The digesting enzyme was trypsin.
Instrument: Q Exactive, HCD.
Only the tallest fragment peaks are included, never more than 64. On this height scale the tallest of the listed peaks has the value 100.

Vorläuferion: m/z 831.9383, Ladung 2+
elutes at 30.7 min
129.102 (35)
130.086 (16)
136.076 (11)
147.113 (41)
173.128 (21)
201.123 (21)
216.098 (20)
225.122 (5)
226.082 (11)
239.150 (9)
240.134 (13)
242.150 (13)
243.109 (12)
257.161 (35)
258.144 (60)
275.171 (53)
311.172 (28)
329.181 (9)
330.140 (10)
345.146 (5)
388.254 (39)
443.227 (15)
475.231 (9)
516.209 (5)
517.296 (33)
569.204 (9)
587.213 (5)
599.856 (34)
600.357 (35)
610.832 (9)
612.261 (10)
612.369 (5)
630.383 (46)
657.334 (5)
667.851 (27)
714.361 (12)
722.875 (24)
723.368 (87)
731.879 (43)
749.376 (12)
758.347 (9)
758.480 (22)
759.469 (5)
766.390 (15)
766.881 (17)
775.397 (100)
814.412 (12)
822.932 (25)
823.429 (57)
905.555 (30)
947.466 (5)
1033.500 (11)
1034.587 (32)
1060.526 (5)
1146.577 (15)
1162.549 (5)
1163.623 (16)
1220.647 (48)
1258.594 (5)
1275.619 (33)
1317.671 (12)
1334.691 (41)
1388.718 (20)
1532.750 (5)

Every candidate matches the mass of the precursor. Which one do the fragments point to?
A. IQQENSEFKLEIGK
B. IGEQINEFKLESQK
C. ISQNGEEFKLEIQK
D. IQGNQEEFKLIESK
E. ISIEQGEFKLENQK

Candidate C, ISQNGEEFKLEIQK. b and y ions matched to peaks: 3 for A, 4 for B, 22 for C, 3 for D and 7 for E.

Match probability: 99%
Peak identities:
129.102	y1-H2O
130.086	y1-NH3
147.113	y1
173.128	a2
201.123	b2
216.098	internal SQ
242.150	internal IQ
243.109	internal QN
257.161	y2-H2O
258.144	y2-NH3
275.171	y2
311.172	b3-H2O
329.181	b3
330.140	internal SQN
388.254	y3
443.227	b4
517.296	y4
610.832	y10++
612.261	b6-NH3
612.369	y5-H2O
630.383	y5
667.851	y11++
722.875	y12-H2O++
723.368	y12-NH3++
731.879	y12++
758.480	y6
766.390	y13-H2O++
766.881	y13-NH3++
775.397	y13++
822.932	precursor-H2O++
823.429	precursor-NH3++
905.555	y7
1033.500	b9
1034.587	y8
1146.577	b10
1163.623	y9
1220.647	y10
1258.594	b11-NH3
1275.619	b11
1317.671	y11-NH3
1334.691	y11
1388.718	b12
1532.750	y13-NH3